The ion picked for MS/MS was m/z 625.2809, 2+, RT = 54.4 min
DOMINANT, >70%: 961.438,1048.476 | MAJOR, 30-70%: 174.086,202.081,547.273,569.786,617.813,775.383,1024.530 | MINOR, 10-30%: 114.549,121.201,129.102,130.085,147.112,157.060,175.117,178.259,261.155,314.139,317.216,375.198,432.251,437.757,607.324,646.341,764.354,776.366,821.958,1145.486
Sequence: NSSGEEVDDGLK
Confidence: near certain, 99%
Mods: none | Chemical formula: C49H80N14O24 | Calculated mass: 1248.5470 Da | Explained intensity: 56% | Backbone bonds with an ion: 8 of 11 | Order not shown by the fragments: N1-S2, G4-E5, G10-L11
Marked peaks:
147.112	y1
317.216	y3
432.251	y4
547.273	y5
646.341	y6
775.383	y7
961.438	y9
1048.476	y10
202.081	b2
129.102	y1-H2O
130.085	y1-NH3
174.086	a2

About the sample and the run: Protease for the digest: trypsin. Precursors were fragmented using HCD.